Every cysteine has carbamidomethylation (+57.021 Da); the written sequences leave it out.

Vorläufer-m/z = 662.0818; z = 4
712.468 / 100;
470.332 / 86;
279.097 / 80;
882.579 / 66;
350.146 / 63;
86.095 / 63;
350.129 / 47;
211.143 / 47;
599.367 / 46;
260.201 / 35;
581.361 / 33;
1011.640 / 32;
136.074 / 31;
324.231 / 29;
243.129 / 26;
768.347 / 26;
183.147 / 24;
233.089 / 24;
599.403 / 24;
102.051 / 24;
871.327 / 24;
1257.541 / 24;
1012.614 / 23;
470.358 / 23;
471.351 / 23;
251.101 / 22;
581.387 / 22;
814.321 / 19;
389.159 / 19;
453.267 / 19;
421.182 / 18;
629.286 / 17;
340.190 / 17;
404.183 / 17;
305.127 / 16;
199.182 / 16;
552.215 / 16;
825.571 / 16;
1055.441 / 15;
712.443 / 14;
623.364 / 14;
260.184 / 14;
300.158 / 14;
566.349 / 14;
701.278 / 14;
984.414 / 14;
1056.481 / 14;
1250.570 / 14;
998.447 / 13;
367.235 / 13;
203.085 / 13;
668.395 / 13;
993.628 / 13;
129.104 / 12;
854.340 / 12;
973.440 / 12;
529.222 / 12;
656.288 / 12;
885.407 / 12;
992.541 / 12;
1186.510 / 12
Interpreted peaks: 712.468 y6+; 470.332 y4+; 279.097 b2+; 882.579 y8+; 86.095 immonium L/I; 350.129 b3+; 211.143 int. PL; 599.367 y5+; 260.201 y2+; 581.361 y5-H2O+; 136.074 immonium Y; 324.231 int. PLL; 251.101 a2+; 340.190 int. IEP; 552.215 b5+; 300.158 int. EGL; 203.085 int. AM; 129.104 y1-H2O+
Best match: YDAMALGNHEFDNGVEGLIEPLLK
Confidence: probable, 90%
Modified residues: none | Calculated monoisotopic mass: 2644.2843 Da | Precursor mass error: +5.2 ppm | Share of listed intensity explained: 48% | Protein: 5'-nucleotidase (NT5E, P21589) | Position in protein: 110-133 | Organism: Homo sapiens

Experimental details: The analysed material came from Homo sapiens. Proteins were cut into peptides with trypsin. Which instrument? TripleTOF 5600.